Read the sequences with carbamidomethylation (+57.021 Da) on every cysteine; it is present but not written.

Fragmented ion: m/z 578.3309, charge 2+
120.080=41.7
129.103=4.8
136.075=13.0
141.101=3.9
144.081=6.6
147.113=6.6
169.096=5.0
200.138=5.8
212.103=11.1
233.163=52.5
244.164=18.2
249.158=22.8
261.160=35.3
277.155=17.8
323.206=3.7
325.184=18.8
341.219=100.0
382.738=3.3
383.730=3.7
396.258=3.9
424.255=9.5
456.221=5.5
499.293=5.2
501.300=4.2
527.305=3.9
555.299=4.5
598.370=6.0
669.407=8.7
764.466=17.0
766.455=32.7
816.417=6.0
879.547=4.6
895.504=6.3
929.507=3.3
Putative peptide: LFMPNLVPPK, probability 99%
Modified residues: none; Elemental formula: C56H90N12O12S; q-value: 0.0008; Source protein: Troponin T, cardiac muscle (Tnnt2, P50753); Residues: 81-90; Precursor neutral mass: 1154.647 Da; Residues the ladder does not order: L1-F2, P4-V7
Fragment ions: imm. F = 120.080; y1-H2O+ = 129.103; y1+ = 147.113; internal-PN = 212.103; a2+ = 233.163; y2+ = 244.164; b2+ = 261.160; y3-H2O+ = 323.206; y3+ = 341.219; y7++ = 382.738; internal-PNLV = 424.255; y7+ = 764.466; y8+ = 895.504
Likely also present: YLLPAVLNPR, charge 2, m/z 578.35; its peaks: b2+ = 277.155; y5+ = 598.370; y6+ = 669.407; y7+ = 766.455; y8+ = 879.547

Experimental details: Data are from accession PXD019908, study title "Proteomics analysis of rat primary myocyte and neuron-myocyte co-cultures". This sample is of Rattus norvegicus origin. The proteins were cleaved with trypsin. These spectra were measured on Q Exactive.